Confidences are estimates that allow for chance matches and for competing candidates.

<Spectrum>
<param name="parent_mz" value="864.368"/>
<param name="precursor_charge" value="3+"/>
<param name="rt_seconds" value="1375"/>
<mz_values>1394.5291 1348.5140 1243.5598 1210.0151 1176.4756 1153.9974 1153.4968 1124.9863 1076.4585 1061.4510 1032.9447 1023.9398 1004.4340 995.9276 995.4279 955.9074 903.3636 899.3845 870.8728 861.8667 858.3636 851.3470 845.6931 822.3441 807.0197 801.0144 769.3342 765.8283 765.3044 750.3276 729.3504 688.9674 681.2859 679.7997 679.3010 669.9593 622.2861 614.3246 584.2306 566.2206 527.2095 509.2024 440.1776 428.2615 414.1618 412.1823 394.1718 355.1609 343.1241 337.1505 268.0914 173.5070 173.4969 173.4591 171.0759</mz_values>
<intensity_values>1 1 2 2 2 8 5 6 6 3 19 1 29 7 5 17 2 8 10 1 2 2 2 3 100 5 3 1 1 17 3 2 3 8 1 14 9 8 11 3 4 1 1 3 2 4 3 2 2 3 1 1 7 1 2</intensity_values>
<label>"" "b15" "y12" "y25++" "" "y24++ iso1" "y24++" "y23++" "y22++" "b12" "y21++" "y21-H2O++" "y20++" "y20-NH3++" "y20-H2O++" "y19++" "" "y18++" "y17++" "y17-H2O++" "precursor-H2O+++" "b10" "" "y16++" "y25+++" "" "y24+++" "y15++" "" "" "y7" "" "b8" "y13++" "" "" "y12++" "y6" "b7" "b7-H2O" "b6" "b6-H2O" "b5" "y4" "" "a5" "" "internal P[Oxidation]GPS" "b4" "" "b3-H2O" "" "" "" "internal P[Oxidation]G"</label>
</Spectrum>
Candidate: GDP[Oxidation]GPSGPP[Oxidation]GPP[Oxidation]GDDGERGDDGEVGPR
P(correct): 90%
Formula: C103H155N33O46
Monoisotopic mass: 2590.0804 Da
Share of listed intensity explained: 82%
Cleavages seen: 16 of 26
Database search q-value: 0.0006
Precursor neutral mass: 2590.082 Da
Residues the ladder does not order: G1-D2, G13-D14, G16-D20, G22-E23, V24-R27

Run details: This one is from Sus scrofa. Conditions of this sample: material: vocal fold; treatment: native (not decellularized). The proteins underwent trypsin digestion. Data were collected on Orbitrap Fusion.